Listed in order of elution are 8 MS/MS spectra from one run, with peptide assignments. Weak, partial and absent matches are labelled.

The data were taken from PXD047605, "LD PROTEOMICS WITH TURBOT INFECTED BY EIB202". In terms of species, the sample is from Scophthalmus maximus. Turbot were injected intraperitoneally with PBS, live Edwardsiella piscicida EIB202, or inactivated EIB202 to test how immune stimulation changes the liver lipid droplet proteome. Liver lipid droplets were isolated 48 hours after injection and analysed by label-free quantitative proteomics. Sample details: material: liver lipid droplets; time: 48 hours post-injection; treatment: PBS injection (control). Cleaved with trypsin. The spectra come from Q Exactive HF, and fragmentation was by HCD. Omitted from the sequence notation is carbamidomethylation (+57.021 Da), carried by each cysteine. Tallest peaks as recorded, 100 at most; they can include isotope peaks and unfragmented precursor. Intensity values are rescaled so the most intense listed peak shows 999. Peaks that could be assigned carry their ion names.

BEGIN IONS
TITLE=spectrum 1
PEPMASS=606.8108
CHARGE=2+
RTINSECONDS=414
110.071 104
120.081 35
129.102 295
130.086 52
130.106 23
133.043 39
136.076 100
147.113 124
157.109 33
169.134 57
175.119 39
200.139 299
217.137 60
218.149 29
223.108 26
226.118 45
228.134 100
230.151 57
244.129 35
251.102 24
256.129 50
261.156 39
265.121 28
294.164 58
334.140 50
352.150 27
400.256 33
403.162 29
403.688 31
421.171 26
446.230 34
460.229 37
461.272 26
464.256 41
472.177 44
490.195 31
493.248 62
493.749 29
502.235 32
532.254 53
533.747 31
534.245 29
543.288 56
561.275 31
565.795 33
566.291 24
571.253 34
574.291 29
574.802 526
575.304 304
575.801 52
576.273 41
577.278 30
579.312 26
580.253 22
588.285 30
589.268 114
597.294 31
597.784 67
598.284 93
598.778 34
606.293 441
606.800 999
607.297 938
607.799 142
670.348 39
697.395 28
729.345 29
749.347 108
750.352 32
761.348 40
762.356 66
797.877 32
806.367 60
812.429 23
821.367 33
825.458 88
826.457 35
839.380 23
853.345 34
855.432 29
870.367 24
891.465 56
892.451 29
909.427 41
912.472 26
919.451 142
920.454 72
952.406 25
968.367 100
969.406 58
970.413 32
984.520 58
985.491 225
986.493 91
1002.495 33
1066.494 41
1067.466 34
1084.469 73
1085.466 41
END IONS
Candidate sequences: unassigned
Several fragments fit a peptide of similar m/z: RHPGWDGIM[+15.9949]K (2+, m/z 606.80): y1 147.113, y4 464.256, b6 749.347, b7 806.367, b8 919.451, b9 1066.494

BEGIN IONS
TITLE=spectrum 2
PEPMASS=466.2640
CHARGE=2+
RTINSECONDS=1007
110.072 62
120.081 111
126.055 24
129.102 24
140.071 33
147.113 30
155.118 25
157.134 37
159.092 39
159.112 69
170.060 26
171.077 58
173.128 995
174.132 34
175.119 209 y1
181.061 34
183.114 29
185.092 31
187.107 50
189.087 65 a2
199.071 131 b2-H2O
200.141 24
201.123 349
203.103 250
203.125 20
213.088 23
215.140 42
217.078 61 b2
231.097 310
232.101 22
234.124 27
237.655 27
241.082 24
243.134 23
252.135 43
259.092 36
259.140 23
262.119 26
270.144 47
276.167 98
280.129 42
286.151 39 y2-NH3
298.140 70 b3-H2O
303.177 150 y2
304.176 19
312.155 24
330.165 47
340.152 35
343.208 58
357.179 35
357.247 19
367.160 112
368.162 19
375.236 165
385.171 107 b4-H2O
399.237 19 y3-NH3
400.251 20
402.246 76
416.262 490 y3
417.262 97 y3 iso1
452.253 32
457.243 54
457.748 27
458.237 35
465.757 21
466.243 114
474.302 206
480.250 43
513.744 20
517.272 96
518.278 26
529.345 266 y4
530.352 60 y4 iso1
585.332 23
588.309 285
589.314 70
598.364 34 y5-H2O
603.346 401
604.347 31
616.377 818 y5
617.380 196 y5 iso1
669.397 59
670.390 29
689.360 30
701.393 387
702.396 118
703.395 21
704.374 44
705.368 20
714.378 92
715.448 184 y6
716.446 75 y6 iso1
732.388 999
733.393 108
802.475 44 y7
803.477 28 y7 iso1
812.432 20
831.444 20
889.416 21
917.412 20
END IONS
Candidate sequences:
#1 ESVSIIQR (confidence 99%)
Modifications: none
Calculated monoisotopic mass: 930.5134 Da
Bond coverage: 7 of 7
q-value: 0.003
Probably mixed in: SLEEVVTR (2+, m/z 466.76): b2 201.123, y2 276.167, b3 330.165, y3 375.236, y4 474.302, y5 603.346, y6 732.388

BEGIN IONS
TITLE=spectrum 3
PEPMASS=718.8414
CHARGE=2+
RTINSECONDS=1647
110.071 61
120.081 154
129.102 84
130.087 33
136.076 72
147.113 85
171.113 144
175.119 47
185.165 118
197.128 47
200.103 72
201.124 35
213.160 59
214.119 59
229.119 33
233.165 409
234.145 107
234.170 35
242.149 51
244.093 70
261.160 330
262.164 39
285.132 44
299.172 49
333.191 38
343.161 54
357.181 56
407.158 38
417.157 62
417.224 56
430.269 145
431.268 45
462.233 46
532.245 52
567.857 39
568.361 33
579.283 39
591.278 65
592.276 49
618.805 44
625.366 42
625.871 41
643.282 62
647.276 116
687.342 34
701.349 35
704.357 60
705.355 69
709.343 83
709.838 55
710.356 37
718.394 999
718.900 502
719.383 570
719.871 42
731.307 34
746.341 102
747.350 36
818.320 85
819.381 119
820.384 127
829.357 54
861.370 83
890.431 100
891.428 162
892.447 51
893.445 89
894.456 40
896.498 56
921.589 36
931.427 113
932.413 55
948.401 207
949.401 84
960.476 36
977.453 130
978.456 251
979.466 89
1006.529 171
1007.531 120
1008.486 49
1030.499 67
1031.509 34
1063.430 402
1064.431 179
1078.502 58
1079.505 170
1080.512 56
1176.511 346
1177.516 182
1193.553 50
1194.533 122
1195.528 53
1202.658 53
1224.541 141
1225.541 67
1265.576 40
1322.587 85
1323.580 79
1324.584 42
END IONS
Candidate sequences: no confident match

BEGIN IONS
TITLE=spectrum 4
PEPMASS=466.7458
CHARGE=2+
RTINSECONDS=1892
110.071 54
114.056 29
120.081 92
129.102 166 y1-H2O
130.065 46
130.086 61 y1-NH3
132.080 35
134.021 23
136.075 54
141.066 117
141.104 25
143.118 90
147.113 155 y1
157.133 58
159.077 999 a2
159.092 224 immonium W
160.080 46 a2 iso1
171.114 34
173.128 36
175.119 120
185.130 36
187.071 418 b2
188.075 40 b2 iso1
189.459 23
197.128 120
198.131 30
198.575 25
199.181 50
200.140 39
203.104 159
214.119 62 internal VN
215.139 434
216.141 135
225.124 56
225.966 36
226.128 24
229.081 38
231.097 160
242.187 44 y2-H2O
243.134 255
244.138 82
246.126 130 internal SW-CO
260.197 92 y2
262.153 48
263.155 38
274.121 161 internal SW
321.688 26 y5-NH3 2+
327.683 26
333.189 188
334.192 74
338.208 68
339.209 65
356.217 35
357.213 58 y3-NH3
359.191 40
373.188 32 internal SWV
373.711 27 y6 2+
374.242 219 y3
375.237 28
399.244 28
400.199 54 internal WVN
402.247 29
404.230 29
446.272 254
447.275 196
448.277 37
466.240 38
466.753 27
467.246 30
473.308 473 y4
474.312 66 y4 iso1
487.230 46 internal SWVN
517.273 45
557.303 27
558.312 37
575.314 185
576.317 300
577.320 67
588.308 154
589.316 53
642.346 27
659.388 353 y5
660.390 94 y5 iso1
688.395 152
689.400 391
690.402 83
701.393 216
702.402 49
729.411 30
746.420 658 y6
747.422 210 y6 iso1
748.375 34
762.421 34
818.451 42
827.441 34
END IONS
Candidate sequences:
#1 DASWVNLK (confidence 95%)
Modifications: none
Calculated monoisotopic mass: 931.4763 Da
Bond coverage: 6 of 7
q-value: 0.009

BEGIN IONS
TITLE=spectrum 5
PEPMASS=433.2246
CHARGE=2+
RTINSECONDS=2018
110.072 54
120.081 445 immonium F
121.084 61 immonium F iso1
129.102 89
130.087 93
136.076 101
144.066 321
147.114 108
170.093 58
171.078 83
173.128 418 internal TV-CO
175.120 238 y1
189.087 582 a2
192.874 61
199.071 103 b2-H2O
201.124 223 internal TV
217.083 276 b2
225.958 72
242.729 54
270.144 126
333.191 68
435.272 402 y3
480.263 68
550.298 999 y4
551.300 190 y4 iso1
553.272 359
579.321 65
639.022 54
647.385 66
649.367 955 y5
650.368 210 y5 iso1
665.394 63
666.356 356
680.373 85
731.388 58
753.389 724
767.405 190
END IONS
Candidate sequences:
#1 DTVDFLR (confidence 70%)

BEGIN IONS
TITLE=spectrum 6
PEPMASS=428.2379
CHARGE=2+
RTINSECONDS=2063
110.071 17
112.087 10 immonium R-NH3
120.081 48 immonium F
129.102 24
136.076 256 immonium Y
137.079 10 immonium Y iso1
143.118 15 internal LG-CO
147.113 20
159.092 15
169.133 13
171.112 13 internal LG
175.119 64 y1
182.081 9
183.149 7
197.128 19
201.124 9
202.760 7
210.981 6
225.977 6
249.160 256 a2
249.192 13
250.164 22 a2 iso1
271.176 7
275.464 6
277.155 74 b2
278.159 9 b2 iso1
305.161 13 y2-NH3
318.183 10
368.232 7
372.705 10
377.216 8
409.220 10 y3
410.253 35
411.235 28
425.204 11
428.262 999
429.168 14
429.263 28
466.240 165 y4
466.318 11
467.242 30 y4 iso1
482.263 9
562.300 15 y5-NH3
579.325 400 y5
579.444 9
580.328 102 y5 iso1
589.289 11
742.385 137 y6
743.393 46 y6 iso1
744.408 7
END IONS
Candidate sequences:
#1 LYLGSFR (confidence 85%)
Modifications: none
Calculated monoisotopic mass: 854.4650 Da
Bond coverage: 5 of 6
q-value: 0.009

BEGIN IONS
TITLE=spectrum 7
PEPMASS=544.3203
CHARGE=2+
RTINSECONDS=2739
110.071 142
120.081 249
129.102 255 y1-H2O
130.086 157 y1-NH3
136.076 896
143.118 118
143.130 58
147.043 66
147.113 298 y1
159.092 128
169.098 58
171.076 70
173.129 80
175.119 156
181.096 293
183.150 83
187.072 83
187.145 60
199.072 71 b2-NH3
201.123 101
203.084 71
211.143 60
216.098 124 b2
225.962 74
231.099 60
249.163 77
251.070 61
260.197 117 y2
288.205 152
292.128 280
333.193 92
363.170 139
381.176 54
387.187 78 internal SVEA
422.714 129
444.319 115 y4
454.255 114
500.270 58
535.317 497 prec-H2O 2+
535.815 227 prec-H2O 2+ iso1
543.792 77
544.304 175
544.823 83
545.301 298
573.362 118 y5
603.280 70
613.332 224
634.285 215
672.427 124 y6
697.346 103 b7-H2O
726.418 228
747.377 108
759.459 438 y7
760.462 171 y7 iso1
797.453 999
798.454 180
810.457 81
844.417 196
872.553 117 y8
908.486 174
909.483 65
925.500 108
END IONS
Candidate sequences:
#1 QSISVEALIK (confidence 99%)
Modifications: none
Calculated monoisotopic mass: 1086.6285 Da
Bond coverage: 7 of 9
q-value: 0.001

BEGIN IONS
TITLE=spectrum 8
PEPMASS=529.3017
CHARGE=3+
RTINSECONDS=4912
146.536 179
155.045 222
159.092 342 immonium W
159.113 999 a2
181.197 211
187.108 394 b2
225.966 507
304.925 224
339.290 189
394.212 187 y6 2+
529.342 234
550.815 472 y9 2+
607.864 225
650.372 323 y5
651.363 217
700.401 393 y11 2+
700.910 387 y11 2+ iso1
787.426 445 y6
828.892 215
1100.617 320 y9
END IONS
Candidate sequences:
#1 SVWLSLLHFLSQR (confidence 85%)
Modifications: none
Calculated monoisotopic mass: 1584.8776 Da
Bond coverage: 4 of 12
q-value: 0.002